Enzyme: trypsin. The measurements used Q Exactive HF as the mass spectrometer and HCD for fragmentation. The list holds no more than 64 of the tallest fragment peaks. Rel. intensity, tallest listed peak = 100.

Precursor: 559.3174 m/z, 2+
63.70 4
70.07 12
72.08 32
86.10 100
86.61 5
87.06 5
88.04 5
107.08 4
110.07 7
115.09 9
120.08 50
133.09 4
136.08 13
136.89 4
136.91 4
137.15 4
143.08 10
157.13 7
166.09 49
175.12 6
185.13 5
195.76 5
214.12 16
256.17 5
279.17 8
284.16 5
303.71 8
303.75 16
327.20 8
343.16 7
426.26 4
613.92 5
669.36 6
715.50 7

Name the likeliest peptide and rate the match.
  AAAIVNEVALF, 99%

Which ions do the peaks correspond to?
72.08 → imm V
86.10 → imm L/I
87.06 → imm N
115.09 → a2
120.08 → imm F
143.08 → b2
157.13 → internal-AI-CO
166.09 → y1
185.13 → internal-AI
214.12 → b3
279.17 → y2
327.20 → b4
343.16 → internal-VNE
669.36 → b7

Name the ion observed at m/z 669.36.
m/z 669.36 = b7; the first 7 residues (AAAIVNE), charge 1+.

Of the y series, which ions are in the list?
y1 and y2.

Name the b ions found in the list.
b2, b3, b4 and b7.